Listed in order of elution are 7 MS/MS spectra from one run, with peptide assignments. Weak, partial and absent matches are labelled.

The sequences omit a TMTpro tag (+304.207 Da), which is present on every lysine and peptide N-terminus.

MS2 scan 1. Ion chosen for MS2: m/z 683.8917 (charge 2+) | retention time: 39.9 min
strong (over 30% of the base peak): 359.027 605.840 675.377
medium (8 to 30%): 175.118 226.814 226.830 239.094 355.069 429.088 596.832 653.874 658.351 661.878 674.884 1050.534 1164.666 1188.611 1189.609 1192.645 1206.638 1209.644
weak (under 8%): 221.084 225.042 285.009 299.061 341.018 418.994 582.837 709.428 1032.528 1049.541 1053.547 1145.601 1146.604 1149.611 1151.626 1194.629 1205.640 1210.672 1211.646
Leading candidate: FTRPGVTER
Confidence in the match: fair
Assigned peaks: 675.377 [parent-17(2+)]; 1192.645 [b8]; 674.884 [parent-18(2+)]; 175.118 [y1]; 658.351 [y6]; 1164.666 [a8]; 596.832 [b8(2+)]; 709.428 [b3]

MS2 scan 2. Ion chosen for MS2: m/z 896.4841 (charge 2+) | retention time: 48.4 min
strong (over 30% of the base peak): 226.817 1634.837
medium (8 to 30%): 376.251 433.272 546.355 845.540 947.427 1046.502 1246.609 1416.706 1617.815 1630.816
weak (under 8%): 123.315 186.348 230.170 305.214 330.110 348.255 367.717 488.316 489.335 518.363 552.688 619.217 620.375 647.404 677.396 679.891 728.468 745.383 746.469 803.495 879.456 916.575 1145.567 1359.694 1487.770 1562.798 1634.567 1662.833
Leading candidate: AGITVVAASGNNGSNR
Confidence in the match: good
PTMs: only the fixed ones
Chemical formula: C67[13C]7H127N23[15N]2O26
Intensity explained: 40%
Protein: Serine protease, subtilase family (Bd2269, Q6MKV8)
Species: Bdellovibrio bacteriovorus
Assigned peaks: 376.251 [b1]; 1246.609 [y13]; 546.355 [b3]; 1416.706 [y15]; 947.427 [y10]; 433.272 [b2]; 845.540 [b6]; 1046.502 [y11]; 746.469 [b5]; 647.404 [b4]; 1145.567 [y12]; 518.363 [a3]; 916.575 [b7]; 348.255 [a1]; 1359.694 [y14]; 728.468 [b5-18]; 305.214 [intact tag]

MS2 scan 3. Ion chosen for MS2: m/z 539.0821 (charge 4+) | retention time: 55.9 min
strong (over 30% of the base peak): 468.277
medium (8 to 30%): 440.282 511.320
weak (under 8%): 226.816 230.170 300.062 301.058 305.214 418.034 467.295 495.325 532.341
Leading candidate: VQPQVADDKLK
Confidence in the match: tentative
Assigned peaks: 305.214 [intact tag]; 532.341 [b2]

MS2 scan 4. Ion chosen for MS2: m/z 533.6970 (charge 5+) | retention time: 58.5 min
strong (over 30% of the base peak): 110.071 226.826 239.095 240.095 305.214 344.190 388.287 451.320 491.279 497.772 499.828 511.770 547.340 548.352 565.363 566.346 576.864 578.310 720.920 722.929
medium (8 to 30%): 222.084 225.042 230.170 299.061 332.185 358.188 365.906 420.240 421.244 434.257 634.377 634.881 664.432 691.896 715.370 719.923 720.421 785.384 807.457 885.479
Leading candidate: ADSHLGHLFDDGPKDK
Confidence in the match: firm
PTMs: only the fixed ones
Chemical formula: C100[13C]21H189N25[15N]6O35
Intensity explained: 46%
Protein: peptide-methionine (R)-S-oxide reductase (Bd1365, Q6MN95)
Species: Bdellovibrio bacteriovorus
Assigned peaks: 511.770 [b7(2+)]; 451.320 [y1]; 491.279 [b2]; 548.352 [y4(2+)]; 576.864 [y5(2+)]; 110.071 [imm. H]; 566.346 [y2]; 578.310 [b3]; 305.214 [intact tag]; 499.828 [y3(2+)]; 358.188 [b4(2+)]; 691.896 [y7(2+)]; 715.370 [b4]; 365.906 [y4(3+)]; 885.479 [b6]; 785.384 [b12(2+)]; 634.881 [y6(2+) iso1]; 634.377 [y6(2+)]

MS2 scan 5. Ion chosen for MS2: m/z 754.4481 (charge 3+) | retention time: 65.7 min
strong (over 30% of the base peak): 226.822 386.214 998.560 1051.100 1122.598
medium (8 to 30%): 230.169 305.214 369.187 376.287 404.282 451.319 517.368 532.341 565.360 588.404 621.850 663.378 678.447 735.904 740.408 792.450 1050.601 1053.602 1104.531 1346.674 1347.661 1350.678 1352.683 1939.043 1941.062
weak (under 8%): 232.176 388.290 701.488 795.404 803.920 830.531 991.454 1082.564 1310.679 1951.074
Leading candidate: GFKEGDVEIINK
Confidence in the match: good
PTMs: only the fixed ones
Chemical formula: C84[13C]21H172N18[15N]6O29
Intensity explained: 19%
Protein: Uncharacterized protein (Bd0481, Q6MQI5)
Species: Bdellovibrio bacteriovorus
Assigned peaks: 735.904 [b8(2+)]; 451.319 [y1]; 565.360 [y2]; 621.850 [b6(2+)]; 792.450 [b9(2+)]; 305.214 [intact tag]; 678.447 [y3]

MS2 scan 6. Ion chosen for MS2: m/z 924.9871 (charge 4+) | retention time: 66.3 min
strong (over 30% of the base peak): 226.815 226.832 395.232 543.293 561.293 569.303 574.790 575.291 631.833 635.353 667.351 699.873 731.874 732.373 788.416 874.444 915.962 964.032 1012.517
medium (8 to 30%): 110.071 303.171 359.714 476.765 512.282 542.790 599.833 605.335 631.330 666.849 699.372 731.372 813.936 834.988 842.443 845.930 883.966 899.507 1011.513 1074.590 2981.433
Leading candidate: YHLAYANVKEEPEAGDDITSQEIVLGAR
Confidence in the match: good
PTMs: only the fixed ones
Chemical formula: C151[13C]14H260N38[15N]4O53
Intensity explained: 20%
Protein: Porin (B9G79_16030, A0A1Z3NC01)
Species: Bdellovibrio bacteriovorus
Assigned peaks: 964.032 [b11(2+)]; 395.232 [b4(2+)]; 569.303 [b7(2+)]; 605.335 [b2]; 359.714 [b3(2+)]; 303.171 [b2(2+)]; 899.507 [b10(2+)]; 110.071 [imm. H]; 512.282 [b6(2+)]; 476.765 [b5(2+)]; 834.988 [b9(2+)]

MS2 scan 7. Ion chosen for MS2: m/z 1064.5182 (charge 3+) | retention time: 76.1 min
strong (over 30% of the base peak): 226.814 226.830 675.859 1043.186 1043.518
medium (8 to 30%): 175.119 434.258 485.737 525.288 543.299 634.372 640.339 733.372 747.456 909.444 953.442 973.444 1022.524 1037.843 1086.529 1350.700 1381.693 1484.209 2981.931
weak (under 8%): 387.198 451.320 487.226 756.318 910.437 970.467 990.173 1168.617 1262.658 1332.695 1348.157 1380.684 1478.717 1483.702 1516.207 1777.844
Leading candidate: EMM(ox)NFLPSNNLDDAPVLPTNDRPDR
Confidence in the match: tentative
Other possibilities: EM(ox)MNFLPSNNLDDAPVLPTNDRPDR, speculative
Protein: Propionyl-CoA carboxylase beta chain (pccB, Q6MGR4)
Species: Bdellovibrio bacteriovorus
Assigned peaks, assuming the first: 1043.518 [parent-64(3+) iso1]; 675.859 [y12(2+)]; 1043.186 [parent-64(3+)]; 1022.524 [b6-64]; 733.372 [y13(2+)]; 1086.529 [b6]; 909.444 [b5-64]; 175.119 [y1]; 485.737 [y8(2+)]; 640.339 [y11(2+)]; 525.288 [y4-18]; 543.299 [y4]; 953.442 [y8-17]; 434.258 [b1]; 1350.700 [y12]; 973.444 [b5]; 970.467 [y8]; 1777.844 [b13-64]; 487.226 [int(TNDR)]; 387.198 [y3]; 1332.695 [y12-18]

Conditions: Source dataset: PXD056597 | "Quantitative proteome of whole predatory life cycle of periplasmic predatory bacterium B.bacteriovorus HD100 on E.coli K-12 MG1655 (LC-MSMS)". The sample originates from Bdellovibrio bacteriovorus HD100. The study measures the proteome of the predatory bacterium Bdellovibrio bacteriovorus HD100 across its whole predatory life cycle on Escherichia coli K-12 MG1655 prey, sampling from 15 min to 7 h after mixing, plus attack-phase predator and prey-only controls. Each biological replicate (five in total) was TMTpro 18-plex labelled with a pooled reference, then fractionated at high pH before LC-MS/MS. Conditions of this sample: strain: HD100 and K-12 MG1655; material: cell pellet; genotype: wild type; medium: Ca/HEPES buffer. The sample was digested using trypsin. What were the spectra measured on? Orbitrap Fusion Lumos.